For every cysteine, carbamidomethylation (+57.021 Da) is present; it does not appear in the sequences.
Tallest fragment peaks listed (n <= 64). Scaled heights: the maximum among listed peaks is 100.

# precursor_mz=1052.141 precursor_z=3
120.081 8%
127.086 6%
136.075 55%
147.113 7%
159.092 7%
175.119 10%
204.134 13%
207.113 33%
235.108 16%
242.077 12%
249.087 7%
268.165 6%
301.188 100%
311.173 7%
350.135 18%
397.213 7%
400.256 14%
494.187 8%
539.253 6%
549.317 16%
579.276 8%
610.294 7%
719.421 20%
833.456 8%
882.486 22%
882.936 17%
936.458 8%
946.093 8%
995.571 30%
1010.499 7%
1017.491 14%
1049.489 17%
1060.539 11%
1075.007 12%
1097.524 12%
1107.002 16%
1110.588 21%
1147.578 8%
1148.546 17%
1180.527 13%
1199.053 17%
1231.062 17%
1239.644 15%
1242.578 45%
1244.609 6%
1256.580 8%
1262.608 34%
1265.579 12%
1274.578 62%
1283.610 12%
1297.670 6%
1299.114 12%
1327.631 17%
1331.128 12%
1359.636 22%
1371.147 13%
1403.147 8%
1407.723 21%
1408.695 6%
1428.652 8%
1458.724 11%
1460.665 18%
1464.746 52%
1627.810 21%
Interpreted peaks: 175.119 -> y1; 549.317 -> y4; 719.421 -> y6; 882.486 -> y7; 995.571 -> y8; 1110.588 -> y9; 1239.644 -> y10; 1407.723 -> y12; 1464.746 -> y13; 1627.810 -> y14; 882.936 -> y15 2+; 1049.489 -> y18 2+; 1107.002 -> y19 2+; 1180.527 -> y20 2+; 1231.062 -> y21 2+; 1274.578 -> y22 2+; 1331.128 -> y23 2+; 1359.636 -> y24 2+; 1403.147 -> y25 2+; 1460.665 -> y26 2+; 235.108 -> b2; 350.135 -> b3; 494.187 -> b5; 1017.491 -> y18-CH4SO 2+; 1075.007 -> y19-CH4SO 2+; 1242.578 -> y22-CH4SO 2+; 1265.579 -> y22-H2O 2+; 1299.114 -> y23-CH4SO 2+; 1327.631 -> y24-CH4SO 2+; 1371.147 -> y25-CH4SO 2+; 1428.652 -> y26-CH4SO 2+; 207.113 -> a2; 120.081 -> Imm-F; 136.075 -> Imm-Y
Best hit: YADSGLSTFDM[Oxidation]ADHYGPAEDLYGIFINR
Probability: 0.99
Lower-ranked matches: none in contention
Modified residues: oxidation on M11; Chemical formula: C141H200N34O47S; Calculated mass: 3153.4026 Da; Intensity explained: 64%; Backbone bonds with an ion: 20 of 27; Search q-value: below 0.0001; From protein: NADP-dependent oxidoreductase domain-containing protein (KIW84_057180, A0A9D4X0A7); Position in protein: 93-120; Measured neutral mass: 3153.401 Da; Order not fixed by the main ion series: Y1-A2, M11-D13, P17-A18, G23-I24, F25-N27

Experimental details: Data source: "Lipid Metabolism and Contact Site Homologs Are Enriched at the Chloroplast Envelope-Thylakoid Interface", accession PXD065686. The sample material stems from Lathyrus oleraceus. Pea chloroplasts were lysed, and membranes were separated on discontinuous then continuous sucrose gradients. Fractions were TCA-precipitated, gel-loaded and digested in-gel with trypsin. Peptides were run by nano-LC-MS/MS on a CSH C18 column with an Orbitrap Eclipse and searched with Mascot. Sample details: material: chloroplast membrane fraction; extract: sucrose gradient membrane fraction, in-gel tryptic digest. The peptides result from digestion with trypsin. Mass spectrometer: Orbitrap Eclipse.